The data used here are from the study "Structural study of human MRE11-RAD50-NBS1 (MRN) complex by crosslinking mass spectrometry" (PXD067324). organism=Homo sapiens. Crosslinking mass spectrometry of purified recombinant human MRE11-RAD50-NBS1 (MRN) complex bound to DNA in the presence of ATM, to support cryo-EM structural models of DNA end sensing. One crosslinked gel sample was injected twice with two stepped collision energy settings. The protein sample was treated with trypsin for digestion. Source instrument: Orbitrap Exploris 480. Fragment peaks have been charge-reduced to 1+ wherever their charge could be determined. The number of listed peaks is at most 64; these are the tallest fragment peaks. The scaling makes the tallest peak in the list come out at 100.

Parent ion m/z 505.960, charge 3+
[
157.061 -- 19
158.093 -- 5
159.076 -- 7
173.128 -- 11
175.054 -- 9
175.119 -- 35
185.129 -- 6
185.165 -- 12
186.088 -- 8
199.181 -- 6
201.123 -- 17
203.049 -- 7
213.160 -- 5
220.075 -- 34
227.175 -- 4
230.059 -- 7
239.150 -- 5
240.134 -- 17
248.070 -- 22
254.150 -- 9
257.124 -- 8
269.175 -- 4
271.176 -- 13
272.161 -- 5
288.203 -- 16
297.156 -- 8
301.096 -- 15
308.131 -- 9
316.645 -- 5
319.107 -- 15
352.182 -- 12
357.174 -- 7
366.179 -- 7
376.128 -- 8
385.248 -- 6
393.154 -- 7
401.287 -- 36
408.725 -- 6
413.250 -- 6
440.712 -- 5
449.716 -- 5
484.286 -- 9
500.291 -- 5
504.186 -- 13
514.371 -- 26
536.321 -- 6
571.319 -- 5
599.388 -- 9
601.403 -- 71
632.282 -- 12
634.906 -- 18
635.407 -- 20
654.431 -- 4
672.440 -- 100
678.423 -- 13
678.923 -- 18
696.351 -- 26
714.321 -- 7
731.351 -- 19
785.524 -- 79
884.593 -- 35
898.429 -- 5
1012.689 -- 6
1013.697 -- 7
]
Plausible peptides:
#1 C[+57.0215]SAGQKVLASLIIR, probability 99%
Mods: carbamidomethylation on C1
Monoisotopic mass: 1514.8603 Da
Backbone bonds with an ion: 13 of 13
Residues the ladder does not order: none
Peaks accounted for:
[
157.061 -- 19 "?"
158.093 -- 5 "y1-NH3"
159.076 -- 7 "internal-SA"
173.128 -- 11 "internal-SL-CO"
175.054 -- 9 "?"
175.119 -- 35 "y1"
185.129 -- 6 "internal-LA"
185.165 -- 12 "internal-VL-CO"
186.088 -- 8 "internal-GQ"
199.181 -- 6 "internal-LI-CO"
201.123 -- 17 "internal-SL"
203.049 -- 7 "?"
213.160 -- 5 "internal-VL"
220.075 -- 34 "a2"
227.175 -- 4 "internal-LI"
230.059 -- 7 "b2-H2O"
239.150 -- 5 "?"
240.134 -- 17 "?"
248.070 -- 22 "b2"
254.150 -- 9 "internal-LAS-H2O"
257.124 -- 8 "internal-AGQ"
269.175 -- 4 "?"
271.176 -- 13 "y2-NH3"
272.161 -- 5 "internal-LAS"
288.203 -- 16 "y2"
297.156 -- 8 "?"
301.096 -- 15 "b3-H2O"
308.131 -- 9 "b6-NH3^2+"
316.645 -- 5 "b6^2+"
319.107 -- 15 "b3"
352.182 -- 12 "?"
357.174 -- 7 "b7-H2O^2+"
366.179 -- 7 "b7^2+"
376.128 -- 8 "b4"
385.248 -- 6 "internal-LASL"
393.154 -- 7 "?"
401.287 -- 36 "y3"
408.725 -- 6 "?"
413.250 -- 6 "internal-GQKV"
440.712 -- 5 "?"
449.716 -- 5 "?"
484.286 -- 9 "?"
500.291 -- 5 "?"
504.186 -- 13 "b5"
514.371 -- 26 "y4"
536.321 -- 6 "?"
571.319 -- 5 "?"
599.388 -- 9 "y11^2+"
601.403 -- 71 "y5"
632.282 -- 12 "b6"
634.906 -- 18 "y12^2+"
635.407 -- 20 "y12^2+ isotope"
654.431 -- 4 "y6-H2O"
672.440 -- 100 "y6"
678.423 -- 13 "y13^2+"
678.923 -- 18 "y13^2+ isotope"
696.351 -- 26 "?"
714.321 -- 7 "b7-NH3"
731.351 -- 19 "b7"
785.524 -- 79 "y7"
884.593 -- 35 "y8"
898.429 -- 5 "?"
1012.689 -- 6 "y9"
1013.697 -- 7 "y9 isotope"
]